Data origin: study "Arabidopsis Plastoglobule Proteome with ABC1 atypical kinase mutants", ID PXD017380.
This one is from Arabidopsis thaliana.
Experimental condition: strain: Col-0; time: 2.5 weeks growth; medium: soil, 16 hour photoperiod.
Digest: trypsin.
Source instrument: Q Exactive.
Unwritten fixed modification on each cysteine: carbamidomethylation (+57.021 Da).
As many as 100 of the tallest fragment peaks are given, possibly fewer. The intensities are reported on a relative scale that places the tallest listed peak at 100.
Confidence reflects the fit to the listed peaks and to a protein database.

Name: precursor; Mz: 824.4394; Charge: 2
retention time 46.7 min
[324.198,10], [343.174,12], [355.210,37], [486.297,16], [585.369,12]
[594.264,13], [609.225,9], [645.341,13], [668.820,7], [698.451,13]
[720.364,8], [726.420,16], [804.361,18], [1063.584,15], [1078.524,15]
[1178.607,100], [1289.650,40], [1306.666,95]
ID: ELVQDFW[Dioxidation]LVIEPK
Probability: 85%
PTMs: dioxidation on W7; Chemical formula: C78H118N16O23; Mass error: +5.3 ppm; Matched intensity: 67%; Backbone bonds with an ion: 6 of 12; Residues the ladder does not order: E1-V3, F6-W7, I10-K13
Peak identities: {"1178.607": "y9", "1306.666": "y10", "1289.650": "y10-17", "486.297": "y4", "1063.584": "y8", "698.451": "y6", "585.369": "y5", "324.198": "b3-18"}